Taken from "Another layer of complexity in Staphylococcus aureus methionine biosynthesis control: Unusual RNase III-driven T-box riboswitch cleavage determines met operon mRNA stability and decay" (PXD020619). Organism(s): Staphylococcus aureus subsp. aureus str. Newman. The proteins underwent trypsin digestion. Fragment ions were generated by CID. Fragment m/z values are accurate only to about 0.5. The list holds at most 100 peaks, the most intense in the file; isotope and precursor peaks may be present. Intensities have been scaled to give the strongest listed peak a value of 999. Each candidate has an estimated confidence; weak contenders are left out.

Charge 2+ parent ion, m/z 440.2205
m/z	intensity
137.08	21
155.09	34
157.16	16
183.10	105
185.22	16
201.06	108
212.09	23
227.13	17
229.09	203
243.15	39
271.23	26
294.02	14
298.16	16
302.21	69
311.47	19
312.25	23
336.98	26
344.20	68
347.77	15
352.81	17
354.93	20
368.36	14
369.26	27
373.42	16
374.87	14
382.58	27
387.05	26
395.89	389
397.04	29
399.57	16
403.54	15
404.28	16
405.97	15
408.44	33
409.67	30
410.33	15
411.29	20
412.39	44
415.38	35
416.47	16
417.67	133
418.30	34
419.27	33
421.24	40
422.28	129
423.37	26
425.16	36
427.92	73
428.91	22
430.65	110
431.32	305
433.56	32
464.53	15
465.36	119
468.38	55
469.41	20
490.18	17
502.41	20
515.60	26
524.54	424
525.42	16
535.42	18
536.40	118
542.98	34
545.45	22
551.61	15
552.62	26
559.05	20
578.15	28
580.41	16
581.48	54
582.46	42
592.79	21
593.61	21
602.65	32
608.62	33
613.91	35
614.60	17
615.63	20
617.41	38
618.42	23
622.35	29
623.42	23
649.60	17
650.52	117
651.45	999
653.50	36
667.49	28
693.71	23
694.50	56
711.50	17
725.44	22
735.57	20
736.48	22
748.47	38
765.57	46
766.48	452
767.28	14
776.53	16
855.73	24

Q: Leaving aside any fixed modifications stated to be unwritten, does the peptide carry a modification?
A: Yes, this peptide has a heavy SILAC label on K7.

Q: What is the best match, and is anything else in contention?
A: {"LDDAYFK[+8.0142]": "99%"}

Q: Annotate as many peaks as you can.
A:
201.06 → a2
229.09 → b2
302.21 → y2
344.20 → b3
415.38 → b4
431.32 → precursor-H2O²⁺
465.36 → y3
536.40 → y4
651.45 → y5
725.44 → b6
748.47 → y6-H2O
766.48 → y6

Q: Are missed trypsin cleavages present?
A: None.

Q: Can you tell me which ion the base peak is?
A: m/z 651.45 is assigned as y5, that is, the last 5 residues (DAYFK), charge 1+.

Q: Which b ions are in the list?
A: b2, b3, b4 and b6.